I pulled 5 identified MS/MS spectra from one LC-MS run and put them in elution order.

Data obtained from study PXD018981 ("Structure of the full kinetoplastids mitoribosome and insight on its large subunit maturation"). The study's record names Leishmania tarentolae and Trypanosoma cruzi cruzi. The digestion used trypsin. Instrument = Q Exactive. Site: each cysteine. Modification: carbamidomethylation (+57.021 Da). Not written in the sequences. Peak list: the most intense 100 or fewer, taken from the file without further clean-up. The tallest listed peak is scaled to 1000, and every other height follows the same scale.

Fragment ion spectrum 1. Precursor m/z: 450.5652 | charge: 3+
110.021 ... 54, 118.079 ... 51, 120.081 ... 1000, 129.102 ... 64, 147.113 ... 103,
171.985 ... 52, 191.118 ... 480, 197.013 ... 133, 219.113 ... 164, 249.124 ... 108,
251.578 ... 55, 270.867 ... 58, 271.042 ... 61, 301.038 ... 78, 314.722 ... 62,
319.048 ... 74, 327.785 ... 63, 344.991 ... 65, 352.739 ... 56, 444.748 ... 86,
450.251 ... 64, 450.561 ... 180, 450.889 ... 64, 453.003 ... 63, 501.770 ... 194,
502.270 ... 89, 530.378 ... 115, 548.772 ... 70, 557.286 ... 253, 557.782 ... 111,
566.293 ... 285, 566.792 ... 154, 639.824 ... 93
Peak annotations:
m/z 120.081: immonium F
m/z 191.118: a2
m/z 566.293: y9²⁺
m/z 557.286: y9-H2O²⁺
m/z 501.770: y8²⁺
m/z 219.113: b2
m/z 566.792: y9²⁺ 13C
m/z 530.378: y4
m/z 557.782: y9-H2O²⁺ 13C
m/z 147.113: y1
m/z 639.824: y10²⁺
m/z 502.270: y8²⁺ 13C
m/z 444.748: y7²⁺
m/z 129.102: y1-H2O
Matches:
- AFENNDEVRKK (firm, 99%)
PTMs: none
Elemental formula: C57H92N18O20
Protein's organism: Trypanosoma cruzi
Precursor neutral mass: 1348.674 Da

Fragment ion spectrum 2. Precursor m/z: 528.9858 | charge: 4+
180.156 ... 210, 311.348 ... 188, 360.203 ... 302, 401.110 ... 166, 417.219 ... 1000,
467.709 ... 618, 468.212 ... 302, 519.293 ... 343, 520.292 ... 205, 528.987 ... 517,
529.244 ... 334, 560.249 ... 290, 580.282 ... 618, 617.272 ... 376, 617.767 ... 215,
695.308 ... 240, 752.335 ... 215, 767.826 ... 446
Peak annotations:
m/z 417.219: y4
m/z 467.709: b9²⁺
m/z 580.282: y5
m/z 528.987: parent⁴⁺
m/z 617.272: b12²⁺
m/z 360.203: y3
m/z 468.212: b9²⁺ 13C
m/z 560.249: b11²⁺
m/z 695.308: y6
m/z 752.335: y7
Matches:
- GGGRRDYGDQGNQGDYGGQR (good, 90%)
PTMs: none
Elemental formula: C83H125N33O33
Precursor neutral mass: 2111.914 Da

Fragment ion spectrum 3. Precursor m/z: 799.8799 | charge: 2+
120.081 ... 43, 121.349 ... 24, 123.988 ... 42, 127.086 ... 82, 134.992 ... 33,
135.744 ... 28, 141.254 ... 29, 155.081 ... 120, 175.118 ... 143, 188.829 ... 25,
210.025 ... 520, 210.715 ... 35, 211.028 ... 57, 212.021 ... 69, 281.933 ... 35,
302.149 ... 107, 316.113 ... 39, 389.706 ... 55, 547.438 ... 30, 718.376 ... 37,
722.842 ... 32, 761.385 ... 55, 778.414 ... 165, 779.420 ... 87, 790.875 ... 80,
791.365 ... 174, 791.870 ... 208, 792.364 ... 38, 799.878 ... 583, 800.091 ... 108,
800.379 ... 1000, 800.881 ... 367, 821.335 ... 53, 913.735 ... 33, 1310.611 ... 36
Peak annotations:
m/z 800.379: parent²⁺ 13C
m/z 799.878: parent²⁺
m/z 800.881: parent²⁺ 13C2
m/z 791.870: parent-NH3²⁺ 13C
m/z 791.365: parent-NH3²⁺
m/z 778.414: y5
m/z 175.118: y1
m/z 155.081: b2
m/z 302.149: b3
m/z 779.420: y5 13C
m/z 127.086: a2
m/z 790.875: parent-H2O²⁺
m/z 761.385: y5-NH3
m/z 821.335: b7
m/z 120.081: immonium F
m/z 722.842: y10²⁺
Matches:
- GPFFQEDHYFRR (good, 90%)
PTMs: none
Elemental formula: C75H99N21O19
Precursor neutral mass: 1597.745 Da

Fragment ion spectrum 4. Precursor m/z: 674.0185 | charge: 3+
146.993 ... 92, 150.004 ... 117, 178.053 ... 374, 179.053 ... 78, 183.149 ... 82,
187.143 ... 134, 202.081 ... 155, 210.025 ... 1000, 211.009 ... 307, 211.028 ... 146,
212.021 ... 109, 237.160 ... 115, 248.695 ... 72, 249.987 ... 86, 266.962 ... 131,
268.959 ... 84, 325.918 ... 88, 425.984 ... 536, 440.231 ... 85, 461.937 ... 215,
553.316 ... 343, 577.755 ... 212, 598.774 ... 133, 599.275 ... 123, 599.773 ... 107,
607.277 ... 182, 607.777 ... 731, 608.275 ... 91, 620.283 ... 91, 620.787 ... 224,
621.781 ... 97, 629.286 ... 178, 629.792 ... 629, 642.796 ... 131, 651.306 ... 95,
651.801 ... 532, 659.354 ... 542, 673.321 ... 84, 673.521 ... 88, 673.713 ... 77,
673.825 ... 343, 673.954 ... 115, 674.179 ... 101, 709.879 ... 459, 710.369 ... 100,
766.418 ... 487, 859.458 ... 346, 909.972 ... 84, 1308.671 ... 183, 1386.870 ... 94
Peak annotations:
m/z 659.354: y11²⁺
m/z 766.418: y13²⁺
m/z 709.879: y12²⁺
m/z 859.458: y14²⁺
m/z 553.316: y9²⁺
m/z 202.081: b2
m/z 440.231: y7²⁺
m/z 909.972: y15²⁺
Matches:
- SNTWLTPDLIPQEHRGR (good, 90%)
PTMs: none
Elemental formula: C88H138N28O27
Precursor neutral mass: 2019.034 Da

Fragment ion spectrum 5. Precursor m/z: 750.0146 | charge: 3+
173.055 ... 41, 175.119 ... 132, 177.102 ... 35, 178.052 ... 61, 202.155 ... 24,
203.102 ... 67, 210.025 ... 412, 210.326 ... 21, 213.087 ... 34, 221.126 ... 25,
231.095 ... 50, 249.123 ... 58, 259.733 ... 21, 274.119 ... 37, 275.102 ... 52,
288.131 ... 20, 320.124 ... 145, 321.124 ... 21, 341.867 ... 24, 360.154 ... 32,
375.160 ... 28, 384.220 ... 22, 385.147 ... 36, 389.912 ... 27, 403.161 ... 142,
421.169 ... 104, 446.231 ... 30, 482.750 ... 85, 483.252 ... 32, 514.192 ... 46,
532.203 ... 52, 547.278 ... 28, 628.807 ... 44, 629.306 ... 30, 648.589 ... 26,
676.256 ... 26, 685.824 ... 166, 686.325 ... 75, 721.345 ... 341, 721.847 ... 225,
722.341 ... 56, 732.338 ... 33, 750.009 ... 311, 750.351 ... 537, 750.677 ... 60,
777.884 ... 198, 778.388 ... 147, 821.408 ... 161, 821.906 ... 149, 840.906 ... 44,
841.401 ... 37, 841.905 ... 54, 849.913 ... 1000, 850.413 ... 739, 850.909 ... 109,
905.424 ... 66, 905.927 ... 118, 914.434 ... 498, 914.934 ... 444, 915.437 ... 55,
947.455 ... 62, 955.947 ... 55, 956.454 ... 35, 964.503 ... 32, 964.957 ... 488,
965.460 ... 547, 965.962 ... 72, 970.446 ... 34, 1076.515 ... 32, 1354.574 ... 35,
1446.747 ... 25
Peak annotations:
m/z 849.913: y15²⁺
m/z 850.413: y15²⁺ 13C
m/z 965.460: y17²⁺ 13C
m/z 914.434: y16²⁺
m/z 964.957: y17²⁺
m/z 914.934: y16²⁺ 13C
m/z 721.345: y12²⁺
m/z 750.009: parent³⁺
m/z 721.847: y12²⁺ 13C
m/z 777.884: y13²⁺
m/z 685.824: y11²⁺
m/z 821.408: y14²⁺
m/z 821.906: y14²⁺ 13C
m/z 778.388: y13²⁺ 13C
m/z 320.124: b3
m/z 403.161: b4-H2O
m/z 175.119: y1
m/z 905.927: y16-NH3²⁺
m/z 850.909: y15²⁺ 13C2
m/z 421.169: b4
m/z 482.750: y8²⁺
m/z 686.325: y11²⁺ 13C
m/z 965.962: y17²⁺ 13C2
m/z 203.102: TE-CO internal
m/z 905.424: y16-H2O²⁺
m/z 947.455: y8-NH3
m/z 249.123: FT internal
m/z 915.437: y16²⁺ 13C2
m/z 955.947: y17-H2O²⁺
m/z 841.905: y15-H2O²⁺ 13C2
m/z 532.203: b5-H2O
m/z 231.095: TE internal
m/z 840.906: y15-H2O²⁺
m/z 628.807: y10²⁺
m/z 173.055: b2
m/z 841.401: y15-H2O²⁺ 13C
m/z 956.454: y17-H2O²⁺ 13C
m/z 213.087: TE-H2O internal
m/z 483.252: y8²⁺ 13C
m/z 1076.515: y9-NH3
m/z 964.503: y8
m/z 446.231: y4
m/z 629.306: y10²⁺ 13C
m/z 547.278: y9²⁺
m/z 676.256: b7-H2O
m/z 321.124: b3 13C
Matches:
- DGFTEGSLANYEAQYRAAER (firm, 99%)
PTMs: none
Elemental formula: C96H142N28O35
Precursor neutral mass: 2247.022 Da